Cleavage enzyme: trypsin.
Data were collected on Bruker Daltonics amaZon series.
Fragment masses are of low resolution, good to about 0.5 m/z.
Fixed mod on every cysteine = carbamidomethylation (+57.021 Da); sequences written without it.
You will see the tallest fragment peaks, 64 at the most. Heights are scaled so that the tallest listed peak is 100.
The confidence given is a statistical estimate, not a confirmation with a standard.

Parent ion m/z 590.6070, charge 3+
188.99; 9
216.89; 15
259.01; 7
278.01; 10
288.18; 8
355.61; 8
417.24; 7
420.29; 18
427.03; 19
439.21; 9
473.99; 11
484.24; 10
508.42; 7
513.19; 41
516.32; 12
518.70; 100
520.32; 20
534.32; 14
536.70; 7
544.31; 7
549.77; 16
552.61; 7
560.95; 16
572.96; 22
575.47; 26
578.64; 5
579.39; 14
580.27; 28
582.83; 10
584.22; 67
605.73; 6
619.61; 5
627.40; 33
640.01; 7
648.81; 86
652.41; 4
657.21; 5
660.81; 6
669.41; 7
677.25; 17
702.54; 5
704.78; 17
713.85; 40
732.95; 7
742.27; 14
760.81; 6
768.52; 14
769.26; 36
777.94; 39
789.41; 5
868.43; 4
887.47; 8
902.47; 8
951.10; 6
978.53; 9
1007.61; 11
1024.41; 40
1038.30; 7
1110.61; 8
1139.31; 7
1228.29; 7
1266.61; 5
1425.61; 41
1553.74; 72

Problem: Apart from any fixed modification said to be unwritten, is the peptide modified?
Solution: No, there is none to report.

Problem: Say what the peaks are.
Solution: 288.18 is y_2, 417.24 is y_3, 516.32 is y_4, 702.54 is y_6, 420.29 is y_7^2, 484.24 is y_8^2, 584.22 is y_10^2, 648.81 is y_11^2, 1425.61 is y_12, 1553.74 is y_13, 518.70 is y_13^3, 216.89 is b_2, 473.99 is b_4, 1139.31 is b_10, 627.40 is b_11^2, 677.25 is b_12^2, 742.27 is b_13^2, 575.47 is y_10-H2O^2, 427.03 is y_11-H2O^3, 768.52 is y_13-H2O^2, 732.95 is b_13-H2O^2, 789.41 is b_14-H2O^2, 188.99 is a_2, 704.78 is y_12-NH3^2 or y_12-H2O^2

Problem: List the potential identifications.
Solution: SEQEEEAQHADVEIR
P(correct): 99%
Also possible: none found

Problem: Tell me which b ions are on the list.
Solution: b2, b4, b10, b11, b12 and b13.